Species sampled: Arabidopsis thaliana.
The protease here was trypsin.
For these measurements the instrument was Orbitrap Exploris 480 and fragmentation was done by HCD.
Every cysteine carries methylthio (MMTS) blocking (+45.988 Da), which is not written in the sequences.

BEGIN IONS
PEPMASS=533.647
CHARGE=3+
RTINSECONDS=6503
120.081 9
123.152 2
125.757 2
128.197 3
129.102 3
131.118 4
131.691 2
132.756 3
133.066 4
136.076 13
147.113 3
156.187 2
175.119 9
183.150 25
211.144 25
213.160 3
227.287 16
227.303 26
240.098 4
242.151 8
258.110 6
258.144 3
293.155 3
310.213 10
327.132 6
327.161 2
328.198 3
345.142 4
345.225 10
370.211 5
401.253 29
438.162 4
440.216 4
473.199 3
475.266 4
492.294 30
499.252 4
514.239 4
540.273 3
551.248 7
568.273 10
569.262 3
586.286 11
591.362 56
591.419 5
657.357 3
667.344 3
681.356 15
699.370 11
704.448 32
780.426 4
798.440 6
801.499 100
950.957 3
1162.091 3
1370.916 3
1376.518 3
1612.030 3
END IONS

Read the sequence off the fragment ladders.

The precursor ion at m/z 533.647 carries charge 3+, so its neutral mass is 1597.919 Da.

y ions: C-terminus first, starting mass water plus a proton (19.018):
y1 175.119: +156.101 = R
y3 345.225: +170.106 = a mass that would fit A + V, or G + L/I
y4 492.294: +147.069 = F
y5 591.362: +99.068 = V
y6 704.448: +113.086 = L/I
y7 801.499: +97.051 = P
Last y -> MH+ (whole peptide): 797.43 = an unread stretch

b ladder, starting at 1.007 for a proton, read from the N-terminus:
b2 242.151: +241.144 = a mass that would fit L/I + Q
b3 370.211: +128.060 = Q
b4 499.252: +129.041 = E
b5 586.286: +87.034 = S
b6 699.370: +113.084 = L/I
b7 798.440: +99.070 = V

The steps fix (241.144 Da)QESLVPLVF(170.106 Da)R, where a mass stands for residues that they leave open. Read L as L or I.

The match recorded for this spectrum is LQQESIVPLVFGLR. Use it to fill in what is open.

- LQ: calculated 241.143, observed 241.144
- GL: calculated 170.106, observed 170.106
Whole peptide: calculated 1597.919 Da, measured 1597.919.

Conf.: confident, 99%
Ions assigned: immonium F (120.081), y1 (175.119), int. PL-28 (183.150), int. PL (211.144), int. IV (213.160), int. QE-18 (240.098), b2 (242.151), int. QE (258.110), int. IVP (310.213), int. QES-18 (327.132), y3-17 (328.198), int. QES (345.142), y3 (345.225), b3 (370.211), y7(2+) (401.253), int. QQES (473.199), y4-17 (475.266), y4 (492.294), b4 (499.252), b5-18 (568.273), b5-17 (569.262), b5 (586.286), y5 (591.362), b6-18 (681.356), b6 (699.370), y6 (704.448), b7-18 (780.426), b7 (798.440), y7 (801.499)